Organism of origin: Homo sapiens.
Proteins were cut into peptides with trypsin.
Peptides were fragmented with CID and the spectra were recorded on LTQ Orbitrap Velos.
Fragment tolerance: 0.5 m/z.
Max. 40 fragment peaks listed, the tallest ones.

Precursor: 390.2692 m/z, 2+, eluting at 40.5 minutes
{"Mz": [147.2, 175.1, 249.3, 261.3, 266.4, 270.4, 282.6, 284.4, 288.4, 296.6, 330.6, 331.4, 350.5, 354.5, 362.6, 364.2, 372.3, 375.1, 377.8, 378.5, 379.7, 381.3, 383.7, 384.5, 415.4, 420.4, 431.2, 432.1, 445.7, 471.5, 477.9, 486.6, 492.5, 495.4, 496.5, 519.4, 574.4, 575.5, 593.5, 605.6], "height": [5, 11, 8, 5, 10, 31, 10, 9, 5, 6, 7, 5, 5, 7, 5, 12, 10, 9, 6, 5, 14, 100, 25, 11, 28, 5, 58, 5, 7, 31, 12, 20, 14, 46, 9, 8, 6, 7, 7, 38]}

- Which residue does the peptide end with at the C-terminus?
  Lysine (K)

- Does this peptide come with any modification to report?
  Yes. What should be reported: a heavy SILAC label on K7.

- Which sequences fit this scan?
  SVTLLIK[+6.0201] - very strong

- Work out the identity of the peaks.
  266.4,y2 +IK[+6.0201]
492.5,y4 +LL
593.5,y5 +T
249.3,y2-NH3
575.5,y5-H2O
381.3,p-H2O 2+

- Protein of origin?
  T-complex protein 1 subunit zeta (CCT6A, P40227), residues 371 to 377.